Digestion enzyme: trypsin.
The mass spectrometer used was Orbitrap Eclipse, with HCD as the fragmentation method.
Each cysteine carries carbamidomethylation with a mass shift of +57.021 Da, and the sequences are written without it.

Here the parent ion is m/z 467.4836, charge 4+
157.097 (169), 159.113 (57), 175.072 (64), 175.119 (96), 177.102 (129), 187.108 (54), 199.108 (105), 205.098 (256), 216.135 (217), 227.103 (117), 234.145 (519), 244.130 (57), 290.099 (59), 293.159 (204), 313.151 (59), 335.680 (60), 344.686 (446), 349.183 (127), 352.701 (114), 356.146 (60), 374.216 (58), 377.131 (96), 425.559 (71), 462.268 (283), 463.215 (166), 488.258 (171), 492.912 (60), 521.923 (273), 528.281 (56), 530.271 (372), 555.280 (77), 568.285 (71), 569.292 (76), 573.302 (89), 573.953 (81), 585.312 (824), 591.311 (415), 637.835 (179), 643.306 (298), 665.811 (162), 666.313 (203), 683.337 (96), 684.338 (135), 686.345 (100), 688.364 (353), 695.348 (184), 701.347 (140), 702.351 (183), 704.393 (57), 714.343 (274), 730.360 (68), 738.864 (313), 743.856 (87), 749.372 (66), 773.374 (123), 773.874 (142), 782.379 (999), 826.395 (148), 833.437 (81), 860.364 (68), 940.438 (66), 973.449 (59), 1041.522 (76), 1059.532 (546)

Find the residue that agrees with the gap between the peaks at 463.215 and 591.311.
The match is lysine (K): gap 128.096, residue mass 128.095.

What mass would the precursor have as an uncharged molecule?
M = (m/z − 1.00728) × 4 = 1865.905 Da.

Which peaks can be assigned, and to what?
y2 +SK 234.145 | y4 +ND 463.215 | y5 +K 591.311 | y6 +I 704.393 | y6^2 352.701 | y7 +E 833.437 | y9 +PE 1059.532 | y9^2 530.271 | y11^2 +SK 637.835 | y11^3 425.559 | y12^2 +D 695.348 | y13^2 +S 738.864 | y13^3 492.912 | y14^2 +S 782.379 | y14^3 521.923 | y16^3 +GV 573.953 | b2 +FG 205.098 | y2-H2O 216.135 | y5-H2O 573.302 | y9-H2O 1041.522 | y10-H2O^2 585.312 | y12-H2O^2 686.345 | y14-H2O^2 773.374 | y14-NH3^2 773.874 | a2 177.102 | internal-GV 157.097 | internal-VS-CO 159.113 | internal-SS 175.072 | internal-VS 187.108 | internal-PE-CO 199.108 | internal-PE 227.103 | internal-GVS 244.130 | internal-SSD 290.099 | internal-PEE 356.146 | internal-SSDS 377.131

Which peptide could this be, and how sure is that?
FGVSSDSKPEEIKNDSK
Confidence: almost certain, 99%
Probable second peptide in the scan: KVGDAGDAPELSSR/3 at m/z 467.91, with y1 175.119 | y3 349.183 | y4 462.268 | b6 528.281 | b7 643.306 | y6 688.364 | b8 714.343 | b10 940.438